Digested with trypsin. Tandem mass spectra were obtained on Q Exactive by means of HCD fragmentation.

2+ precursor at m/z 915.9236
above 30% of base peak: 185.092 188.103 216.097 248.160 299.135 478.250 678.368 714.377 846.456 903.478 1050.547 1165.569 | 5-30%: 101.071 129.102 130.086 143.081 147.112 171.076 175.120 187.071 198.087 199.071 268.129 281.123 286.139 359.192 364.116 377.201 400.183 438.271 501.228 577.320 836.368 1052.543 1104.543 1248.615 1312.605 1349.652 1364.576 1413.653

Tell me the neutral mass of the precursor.
Evaluating 2 × (m/z − 1.00728) gives 1829.833 Da.

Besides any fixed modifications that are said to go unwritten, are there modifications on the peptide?
Yep: oxidation on M6.

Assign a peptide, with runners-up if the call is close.
1) NTTTTM[+15.9949]DFGPATVTETK	0.99

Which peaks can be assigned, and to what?
129.10,y1-H2O
130.09,y1-NH3
147.11,y1
188.10,a2
198.09,b2-H2O
199.07,b2-NH3
216.10,b2
248.16,y2
299.14,b3-H2O
359.19,y3-H2O
364.12,internal-TM[+15.9949]D
377.20,y3
400.18,b4-H2O
478.25,y4
501.23,b5-H2O
577.32,y5
678.37,y6
846.46,y8
903.48,y9
1050.55,y10
1165.57,y11
1248.62,y12-CH4SO
1312.61,y12
1349.65,y13-CH4SO
1413.65,y13

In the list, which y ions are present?
y1, y2, y3, y4, y5, y6, y8, y9, y10, y11, y12 and y13.